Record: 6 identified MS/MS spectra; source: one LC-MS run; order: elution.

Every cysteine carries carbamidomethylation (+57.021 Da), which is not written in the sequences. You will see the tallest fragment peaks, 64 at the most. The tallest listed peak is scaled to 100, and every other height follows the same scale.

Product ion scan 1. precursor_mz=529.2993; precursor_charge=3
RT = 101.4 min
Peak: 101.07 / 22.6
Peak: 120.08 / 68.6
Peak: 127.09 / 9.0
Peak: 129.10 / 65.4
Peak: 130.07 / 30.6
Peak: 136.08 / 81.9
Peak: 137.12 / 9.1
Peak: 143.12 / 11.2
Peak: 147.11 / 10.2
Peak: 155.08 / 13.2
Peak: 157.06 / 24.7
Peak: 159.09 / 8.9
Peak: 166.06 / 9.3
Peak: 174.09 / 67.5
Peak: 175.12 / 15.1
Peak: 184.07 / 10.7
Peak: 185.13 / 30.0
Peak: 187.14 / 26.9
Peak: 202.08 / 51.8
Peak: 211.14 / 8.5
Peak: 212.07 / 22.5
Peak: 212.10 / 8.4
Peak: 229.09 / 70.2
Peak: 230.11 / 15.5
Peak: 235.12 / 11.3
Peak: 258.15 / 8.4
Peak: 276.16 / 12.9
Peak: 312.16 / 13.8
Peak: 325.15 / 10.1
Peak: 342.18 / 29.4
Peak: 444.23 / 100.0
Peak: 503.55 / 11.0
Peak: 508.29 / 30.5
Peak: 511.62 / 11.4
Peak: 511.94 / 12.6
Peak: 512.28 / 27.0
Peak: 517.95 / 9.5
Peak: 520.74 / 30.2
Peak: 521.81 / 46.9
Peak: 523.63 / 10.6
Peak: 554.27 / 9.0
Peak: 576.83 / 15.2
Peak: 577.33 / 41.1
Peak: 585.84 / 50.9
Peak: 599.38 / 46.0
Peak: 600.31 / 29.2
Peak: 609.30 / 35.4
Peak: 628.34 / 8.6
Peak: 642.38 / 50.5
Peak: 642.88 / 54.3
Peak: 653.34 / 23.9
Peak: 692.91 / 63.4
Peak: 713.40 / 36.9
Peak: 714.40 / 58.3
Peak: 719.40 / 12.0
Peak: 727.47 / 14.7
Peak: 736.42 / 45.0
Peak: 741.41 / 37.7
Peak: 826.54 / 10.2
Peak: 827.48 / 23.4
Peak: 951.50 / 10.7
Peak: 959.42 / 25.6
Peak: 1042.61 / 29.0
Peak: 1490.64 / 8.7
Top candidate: NSTLQSEVKPILEK (confidence 99%)
Precursor error: +2.4 ppm | Bond coverage: 10 of 13 | From protein: Serine/threonine-protein phosphatase 2A 65 kDa regulatory subunit A alpha isoform (PPP2R1A, P30153) | Species: Homo sapiens
Annotation:
| m/z | ion |
|---|---|
| 101.07 | imm. Q |
| 129.10 | y1-H2O |
| 147.11 | y1 |
| 174.09 | a2 |
| 184.07 | b2-H2O |
| 202.08 | b2 |
| 258.15 | y2-H2O |
| 276.16 | y2 |
| 521.81 | y9(2+) |
| 523.63 | prec-NH3(3+) |
| 576.83 | y10-H2O(2+) |
| 577.33 | y10-NH3(2+) |
| 585.84 | y10(2+) |
| 599.38 | y5 |
| 642.38 | y11(2+) |
| 642.88 | y11(2+) isotope |
| 692.91 | y12(2+) |
| 727.47 | y6 |
| 736.42 | y13(2+) |
| 826.54 | y7 |
| 1042.61 | y9 |

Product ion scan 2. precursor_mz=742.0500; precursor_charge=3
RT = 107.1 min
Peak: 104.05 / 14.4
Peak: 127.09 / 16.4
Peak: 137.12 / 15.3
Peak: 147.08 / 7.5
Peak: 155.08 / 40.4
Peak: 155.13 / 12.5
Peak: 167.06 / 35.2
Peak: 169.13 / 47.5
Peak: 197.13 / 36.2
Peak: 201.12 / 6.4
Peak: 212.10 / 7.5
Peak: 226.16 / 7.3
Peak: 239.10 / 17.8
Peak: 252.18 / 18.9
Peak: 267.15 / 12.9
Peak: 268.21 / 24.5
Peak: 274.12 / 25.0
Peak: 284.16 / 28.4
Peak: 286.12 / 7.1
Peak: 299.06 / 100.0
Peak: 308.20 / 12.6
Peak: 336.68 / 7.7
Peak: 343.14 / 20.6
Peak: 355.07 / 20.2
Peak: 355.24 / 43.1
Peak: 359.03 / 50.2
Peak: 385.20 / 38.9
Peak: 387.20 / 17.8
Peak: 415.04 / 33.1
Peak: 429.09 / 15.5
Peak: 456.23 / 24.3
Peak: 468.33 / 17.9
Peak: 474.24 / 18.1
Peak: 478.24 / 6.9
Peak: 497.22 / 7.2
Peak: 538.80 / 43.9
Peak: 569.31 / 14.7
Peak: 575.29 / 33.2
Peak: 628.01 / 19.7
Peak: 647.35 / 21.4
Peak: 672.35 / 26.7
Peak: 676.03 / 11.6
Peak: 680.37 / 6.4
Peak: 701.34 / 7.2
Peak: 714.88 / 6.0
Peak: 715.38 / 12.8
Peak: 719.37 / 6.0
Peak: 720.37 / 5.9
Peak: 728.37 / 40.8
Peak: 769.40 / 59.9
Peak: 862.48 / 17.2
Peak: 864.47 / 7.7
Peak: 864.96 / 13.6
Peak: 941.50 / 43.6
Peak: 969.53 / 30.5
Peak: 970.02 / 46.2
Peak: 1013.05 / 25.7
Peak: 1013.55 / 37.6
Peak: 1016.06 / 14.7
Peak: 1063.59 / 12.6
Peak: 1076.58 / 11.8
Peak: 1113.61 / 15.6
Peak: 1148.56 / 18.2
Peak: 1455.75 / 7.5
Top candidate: GPMGPGPGQSGPKPPIPPPPPHQ (confidence 90%)
Precursor error: +1.0 ppm | Bond coverage: 10 of 22 | From protein: Splicing factor, proline- and glutamine-rich (SFPQ, P23246) | Species: Homo sapiens
Annotation:
| m/z | ion |
|---|---|
| 104.05 | imm. M |
| 127.09 | a2 |
| 147.08 | y1 |
| 155.08 | b2 |
| 212.10 | int(GPG) |
| 286.12 | b3 |
| 308.20 | int(PPI) |
| 336.68 | y6(2+) |
| 343.14 | b4 |
| 385.20 | y7(2+) |
| 478.24 | y4 |
| 497.22 | b6 |
| 538.80 | y10(2+) |
| 575.29 | y5 |
| 672.35 | y6 |
| 714.88 | y14-NH3(2+) |
| 719.37 | b16-H2O(2+) |
| 728.37 | b16(2+) |
| 769.40 | y7 |
| 864.47 | y17(2+) |
| 864.96 | y17(2+) isotope |
| 941.50 | y19(2+) |
| 970.02 | y20(2+) |
| 1148.56 | b13 |
| 1455.75 | b16 |

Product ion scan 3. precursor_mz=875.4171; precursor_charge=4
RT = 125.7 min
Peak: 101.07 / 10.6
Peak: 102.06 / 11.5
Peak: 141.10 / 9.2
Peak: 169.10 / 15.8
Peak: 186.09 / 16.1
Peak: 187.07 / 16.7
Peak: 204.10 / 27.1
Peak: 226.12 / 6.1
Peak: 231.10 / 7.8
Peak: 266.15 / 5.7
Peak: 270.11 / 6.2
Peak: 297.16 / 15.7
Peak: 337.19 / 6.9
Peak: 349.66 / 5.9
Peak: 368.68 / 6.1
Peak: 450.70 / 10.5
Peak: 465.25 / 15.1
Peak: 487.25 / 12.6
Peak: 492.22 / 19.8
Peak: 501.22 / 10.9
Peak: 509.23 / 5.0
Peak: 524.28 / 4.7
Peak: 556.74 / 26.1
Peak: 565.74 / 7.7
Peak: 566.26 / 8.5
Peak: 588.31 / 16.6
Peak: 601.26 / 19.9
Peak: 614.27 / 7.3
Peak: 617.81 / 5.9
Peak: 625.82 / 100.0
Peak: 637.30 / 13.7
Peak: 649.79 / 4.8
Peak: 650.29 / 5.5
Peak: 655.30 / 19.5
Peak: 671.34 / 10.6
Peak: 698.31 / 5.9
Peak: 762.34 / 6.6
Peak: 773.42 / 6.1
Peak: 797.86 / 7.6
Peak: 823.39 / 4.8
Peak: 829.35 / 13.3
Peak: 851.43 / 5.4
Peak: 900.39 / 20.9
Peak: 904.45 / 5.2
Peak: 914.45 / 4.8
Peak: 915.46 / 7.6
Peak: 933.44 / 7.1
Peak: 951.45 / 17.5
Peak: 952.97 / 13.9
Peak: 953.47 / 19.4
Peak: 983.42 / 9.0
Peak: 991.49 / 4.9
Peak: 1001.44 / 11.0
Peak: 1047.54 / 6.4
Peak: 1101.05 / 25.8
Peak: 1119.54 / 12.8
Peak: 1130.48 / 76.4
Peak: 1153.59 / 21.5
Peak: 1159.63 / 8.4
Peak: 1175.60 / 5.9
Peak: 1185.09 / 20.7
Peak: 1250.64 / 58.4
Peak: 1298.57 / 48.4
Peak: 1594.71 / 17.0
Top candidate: DRAEEPMATEPAPAGAPGDLGSQPPAAKDPSPSVQG (confidence 90%)
Precursor error: +0.7 ppm | Bond coverage: 17 of 35 | From protein: Clustered mitochondria protein homolog (CLUH, O75153) | Species: Homo sapiens
Annotation:
| m/z | ion |
|---|---|
| 101.07 | imm. Q |
| 102.06 | imm. E |
| 141.10 | int(PA-CO) |
| 169.10 | int(PA) |
| 186.09 | y2-H2O |
| 187.07 | y2-NH3 |
| 204.10 | y2 |
| 226.12 | int(QP) |
| 231.10 | int(TE) |
| 266.15 | int(PAP) |
| 270.11 | int(PGD) |
| 297.16 | int(APAG) |
| 337.19 | int(PAPA) |
| 349.66 | b6(2+) |
| 450.70 | b8(2+) |
| 465.25 | int(PAPAGA) |
| 487.25 | y5 |
| 492.22 | b9-H2O(2+) |
| 501.22 | b9(2+) |
| 556.74 | b10-H2O(2+) |
| 565.74 | b10(2+) |
| 601.26 | b5 |
| 614.27 | b11(2+) |
| 625.82 | y13(2+) |
| 649.79 | b12(2+) |
| 650.29 | b12(2+) isotope |
| 671.34 | y7 |
| 698.31 | b6 |
| 762.34 | b15(2+) |
| 797.86 | b16(2+) |
| 829.35 | b7 |
| 900.39 | b8 |
| 904.45 | y19(2+) |
| 914.45 | y9 |
| 952.97 | y20(2+) |
| 953.47 | y20(2+) isotope |
| 983.42 | b9-H2O |
| 1001.44 | b9 |
| 1101.05 | y24(2+) |
| 1130.48 | b10 |
| 1153.59 | y12 |
| 1185.09 | y26(2+) |
| 1250.64 | y13 |
| 1298.57 | b12 |
| 1594.71 | b16 |

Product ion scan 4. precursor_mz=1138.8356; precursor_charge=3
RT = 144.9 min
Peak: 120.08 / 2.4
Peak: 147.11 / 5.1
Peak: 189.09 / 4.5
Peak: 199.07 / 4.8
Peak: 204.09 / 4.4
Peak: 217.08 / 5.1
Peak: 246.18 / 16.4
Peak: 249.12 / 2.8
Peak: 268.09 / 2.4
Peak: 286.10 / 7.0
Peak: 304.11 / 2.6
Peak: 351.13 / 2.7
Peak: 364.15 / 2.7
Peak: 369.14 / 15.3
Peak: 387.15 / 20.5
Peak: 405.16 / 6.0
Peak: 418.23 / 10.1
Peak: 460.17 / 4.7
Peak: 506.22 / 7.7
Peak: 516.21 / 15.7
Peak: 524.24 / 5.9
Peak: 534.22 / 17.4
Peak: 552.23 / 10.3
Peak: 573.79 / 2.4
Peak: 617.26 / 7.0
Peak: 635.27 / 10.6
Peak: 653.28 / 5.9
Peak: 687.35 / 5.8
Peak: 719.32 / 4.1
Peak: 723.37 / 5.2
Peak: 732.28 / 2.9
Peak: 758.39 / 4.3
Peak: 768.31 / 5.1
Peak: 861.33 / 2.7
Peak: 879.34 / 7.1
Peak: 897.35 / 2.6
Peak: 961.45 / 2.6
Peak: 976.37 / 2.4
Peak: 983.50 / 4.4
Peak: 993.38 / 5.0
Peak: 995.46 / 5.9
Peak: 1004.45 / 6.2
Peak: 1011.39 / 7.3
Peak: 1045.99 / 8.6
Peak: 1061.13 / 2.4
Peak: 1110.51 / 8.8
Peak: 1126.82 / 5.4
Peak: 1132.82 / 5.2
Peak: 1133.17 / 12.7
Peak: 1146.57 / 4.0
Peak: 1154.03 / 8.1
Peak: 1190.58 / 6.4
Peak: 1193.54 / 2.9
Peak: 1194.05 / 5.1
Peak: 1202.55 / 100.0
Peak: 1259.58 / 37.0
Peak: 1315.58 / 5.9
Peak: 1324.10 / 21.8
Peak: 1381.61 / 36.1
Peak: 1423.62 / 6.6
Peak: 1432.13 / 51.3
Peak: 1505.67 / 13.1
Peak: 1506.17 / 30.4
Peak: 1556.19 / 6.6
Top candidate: ESSTFTDENPSETEESEAAGGIGKLEGEDGDVK (confidence 99%)
Precursor error: +2.8 ppm | Bond coverage: 20 of 32
Annotation:
| m/z | ion |
|---|---|
| 120.08 | imm. F |
| 147.11 | y1 |
| 189.09 | a2 |
| 199.07 | b2-H2O |
| 217.08 | b2 |
| 246.18 | y2 |
| 249.12 | int(TF) |
| 286.10 | b3-H2O |
| 304.11 | b3 |
| 364.15 | int(FTD) |
| 387.15 | b4-H2O |
| 405.16 | b4 |
| 418.23 | y4 |
| 460.17 | int(TDEN) |
| 524.24 | a5 |
| 534.22 | b5-H2O |
| 552.23 | b5 |
| 573.79 | y11(2+) |
| 635.27 | b6-H2O |
| 653.28 | b6 |
| 687.35 | y14(2+) |
| 719.32 | y7 |
| 758.39 | y16(2+) |
| 768.31 | b7 |
| 879.34 | b8-H2O |
| 897.35 | b8 |
| 961.45 | y9 |
| 993.38 | b9-H2O |
| 995.46 | y20(2+) |
| 1011.39 | b9 |
| 1045.99 | y21(2+) |
| 1110.51 | y22(2+) |
| 1132.82 | prec-H2O(3+) |
| 1133.17 | prec-NH3(3+) |
| 1146.57 | y11 |
| 1154.03 | y23(2+) |
| 1193.54 | y24-H2O(2+) |
| 1194.05 | y24-NH3(2+) |
| 1202.55 | y24(2+) |
| 1259.58 | y25(2+) |
| 1315.58 | y26-NH3(2+) |
| 1324.10 | y26(2+) |
| 1381.61 | y27(2+) |
| 1423.62 | y28-NH3(2+) |
| 1432.13 | y28(2+) |
| 1505.67 | y29(2+) |
| 1506.17 | y29(2+) isotope |
| 1556.19 | y30(2+) |

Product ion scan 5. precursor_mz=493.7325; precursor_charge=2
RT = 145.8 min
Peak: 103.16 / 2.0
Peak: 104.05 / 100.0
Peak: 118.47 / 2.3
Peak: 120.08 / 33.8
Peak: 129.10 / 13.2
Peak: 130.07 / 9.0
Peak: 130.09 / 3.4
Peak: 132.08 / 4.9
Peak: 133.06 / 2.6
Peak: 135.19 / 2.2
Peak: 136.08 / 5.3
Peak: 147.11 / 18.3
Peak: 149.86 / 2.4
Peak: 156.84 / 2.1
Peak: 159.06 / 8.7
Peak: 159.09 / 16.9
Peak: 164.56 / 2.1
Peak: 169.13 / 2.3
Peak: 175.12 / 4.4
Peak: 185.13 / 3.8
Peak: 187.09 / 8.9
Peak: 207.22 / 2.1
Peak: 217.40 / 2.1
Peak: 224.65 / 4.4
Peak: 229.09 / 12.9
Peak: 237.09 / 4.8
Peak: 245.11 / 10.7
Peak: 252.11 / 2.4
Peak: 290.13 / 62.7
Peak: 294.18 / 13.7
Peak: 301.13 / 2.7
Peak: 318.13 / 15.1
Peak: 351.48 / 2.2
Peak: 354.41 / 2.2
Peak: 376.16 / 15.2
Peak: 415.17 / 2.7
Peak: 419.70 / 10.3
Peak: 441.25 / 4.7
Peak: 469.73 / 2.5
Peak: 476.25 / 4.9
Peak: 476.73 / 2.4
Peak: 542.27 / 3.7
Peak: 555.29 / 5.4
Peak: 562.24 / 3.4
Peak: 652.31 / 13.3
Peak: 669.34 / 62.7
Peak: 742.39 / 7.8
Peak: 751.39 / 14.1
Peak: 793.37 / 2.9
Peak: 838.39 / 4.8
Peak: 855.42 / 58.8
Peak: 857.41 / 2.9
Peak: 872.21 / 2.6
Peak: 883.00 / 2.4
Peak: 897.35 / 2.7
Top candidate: MWNNFFK (confidence 99%)
Precursor error: +2.5 ppm | Bond coverage: 6 of 6
Annotation:
| m/z | ion |
|---|---|
| 104.05 | imm. M |
| 120.08 | imm. F |
| 129.10 | y1-H2O |
| 130.09 | y1-NH3 |
| 147.11 | y1 |
| 159.09 | imm. W |
| 229.09 | int(NN) |
| 290.13 | a2 |
| 294.18 | y2 |
| 301.13 | int(WN) |
| 318.13 | b2 |
| 376.16 | int(NNF) |
| 415.17 | int(WNN) |
| 419.70 | y6-NH3(2+) |
| 441.25 | y3 |
| 555.29 | y4 |
| 562.24 | int(WNNF) |
| 652.31 | y5-NH3 |
| 669.34 | y5 |
| 838.39 | y6-NH3 |
| 855.42 | y6 |

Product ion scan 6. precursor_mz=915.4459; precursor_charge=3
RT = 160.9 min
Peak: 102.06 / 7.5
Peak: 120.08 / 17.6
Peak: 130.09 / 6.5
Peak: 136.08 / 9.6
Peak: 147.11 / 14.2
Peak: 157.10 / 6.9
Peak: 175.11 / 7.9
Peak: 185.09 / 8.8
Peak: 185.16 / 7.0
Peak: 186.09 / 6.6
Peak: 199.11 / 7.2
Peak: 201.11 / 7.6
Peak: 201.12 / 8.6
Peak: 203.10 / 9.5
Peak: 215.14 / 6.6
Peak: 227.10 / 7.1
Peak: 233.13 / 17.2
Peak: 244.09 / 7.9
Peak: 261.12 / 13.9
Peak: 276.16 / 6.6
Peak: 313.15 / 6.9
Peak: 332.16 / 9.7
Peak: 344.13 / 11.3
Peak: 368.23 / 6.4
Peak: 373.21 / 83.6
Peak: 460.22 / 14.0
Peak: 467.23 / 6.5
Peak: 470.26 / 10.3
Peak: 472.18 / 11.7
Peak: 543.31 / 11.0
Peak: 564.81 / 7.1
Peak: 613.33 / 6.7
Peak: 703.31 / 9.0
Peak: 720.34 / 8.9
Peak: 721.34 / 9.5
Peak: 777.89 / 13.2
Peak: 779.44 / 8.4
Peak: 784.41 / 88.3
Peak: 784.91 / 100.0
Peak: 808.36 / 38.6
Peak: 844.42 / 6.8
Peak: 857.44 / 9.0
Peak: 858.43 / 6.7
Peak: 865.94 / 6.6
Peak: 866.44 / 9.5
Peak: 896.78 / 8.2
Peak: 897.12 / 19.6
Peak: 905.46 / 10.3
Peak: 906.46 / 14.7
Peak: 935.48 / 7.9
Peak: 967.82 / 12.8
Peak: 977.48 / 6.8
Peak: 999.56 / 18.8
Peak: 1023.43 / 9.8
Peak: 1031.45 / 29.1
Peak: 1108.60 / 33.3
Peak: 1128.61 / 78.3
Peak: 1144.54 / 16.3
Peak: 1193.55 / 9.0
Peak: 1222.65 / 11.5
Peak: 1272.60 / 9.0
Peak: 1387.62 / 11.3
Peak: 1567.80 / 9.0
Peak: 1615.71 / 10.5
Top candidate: TTFPRPVTVEPMDQLDDEEGLPEK as its M+1 isotope (confidence 90%)
Bond coverage: 12 of 23 | From protein: Non-POU domain-containing octamer-binding protein (NONO, Q15233) | Species: Homo sapiens
Annotation:
| m/z | ion |
|---|---|
| 102.06 | imm. E |
| 120.08 | imm. F |
| 130.09 | y1-NH3 |
| 147.11 | y1 |
| 175.11 | a2 |
| 185.09 | b2-H2O |
| 199.11 | int(EP-CO) |
| 201.12 | int(VT) |
| 203.10 | b2 |
| 227.10 | int(EP) |
| 244.09 | int(DQ) |
| 276.16 | y2 |
| 332.16 | b3-H2O |
| 344.13 | int(PMD) |
| 373.21 | y3 |
| 472.18 | int(PMDQ) |
| 543.31 | y5 |
| 564.81 | b10(2+) |
| 613.33 | b11(2+) |
| 808.36 | y14(2+) |
| 999.56 | b9 |
| 1031.45 | y9 |
| 1128.61 | b10 |
| 1144.54 | y10 |
| 1272.60 | y11 |
| 1387.62 | y12 |
| 1615.71 | y14 |

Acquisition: The material is from Homo sapiens. Conditions of this sample: material: cells; strain: 143B.TK- and its rho0 derivative (mixed); method: SILAC labelling, Q Exactive; silac mix: rho0 cells versus parental 143B.TK- cells. The data were collected using HCD fragmentation.